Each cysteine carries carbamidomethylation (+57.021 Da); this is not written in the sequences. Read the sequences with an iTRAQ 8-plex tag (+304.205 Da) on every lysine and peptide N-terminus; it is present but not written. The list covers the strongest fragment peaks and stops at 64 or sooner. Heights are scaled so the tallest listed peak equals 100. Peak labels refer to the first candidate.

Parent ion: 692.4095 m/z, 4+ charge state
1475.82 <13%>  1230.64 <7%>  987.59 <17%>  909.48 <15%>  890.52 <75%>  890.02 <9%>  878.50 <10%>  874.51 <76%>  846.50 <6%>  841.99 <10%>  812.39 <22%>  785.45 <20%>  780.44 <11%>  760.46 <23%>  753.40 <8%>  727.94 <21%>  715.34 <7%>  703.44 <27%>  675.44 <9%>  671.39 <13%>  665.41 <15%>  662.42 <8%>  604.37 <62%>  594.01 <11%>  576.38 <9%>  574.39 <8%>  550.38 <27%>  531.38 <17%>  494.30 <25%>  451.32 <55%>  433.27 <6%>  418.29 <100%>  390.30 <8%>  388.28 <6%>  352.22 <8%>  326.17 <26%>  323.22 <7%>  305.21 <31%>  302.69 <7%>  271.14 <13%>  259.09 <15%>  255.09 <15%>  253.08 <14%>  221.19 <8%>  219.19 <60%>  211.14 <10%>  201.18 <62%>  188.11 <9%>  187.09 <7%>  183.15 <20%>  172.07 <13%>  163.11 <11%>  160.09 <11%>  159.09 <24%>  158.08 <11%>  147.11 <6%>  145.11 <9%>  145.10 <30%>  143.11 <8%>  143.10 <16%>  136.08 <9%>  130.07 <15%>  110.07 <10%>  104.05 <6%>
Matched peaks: 451.32 y1 +K; 550.38 y2 +V; 665.41 y3 +D; 780.44 y4 +D; 909.48 y5 +E; 671.39 y6++ +K; 727.94 y7++ +I; 785.45 y8++ +D; 841.99 y9++ +L; 890.52 y10++ +P; 594.01 y10+++; 418.29 b1 +L; 604.37 b2 +W; 703.44 b3 +V; 760.46 b4 +G; 874.51 b5 +N; 987.59 b6 +L; 390.30 a1; 576.38 a2; 675.44 a3; 172.07 internal GN; 183.15 internal LP-CO; 211.14 internal LP; 271.14 internal VGN; 326.17 internal PLD; 159.09 imm. W; 305.21 whole tag
Sequence: LWVGNLPLDIKEDDVK, 99%
Mods: only the fixed ones
Chemical formula: C106[13C]21H208N29[15N]3O35
Mass error: -0.2 ppm
Backbone bonds with an ion: 15 of 15
Precursor neutral mass: 2765.609 Da
Residues the ladder does not order: none

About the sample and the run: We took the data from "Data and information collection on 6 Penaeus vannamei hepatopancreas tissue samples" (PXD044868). Organism(s): Penaeus vannamei. Sample details: material: hepatopancreas; treatment: white spot syndrome virus infection; time: 12 h post infection. Digest: trypsin. Spectra from Q Exactive HF.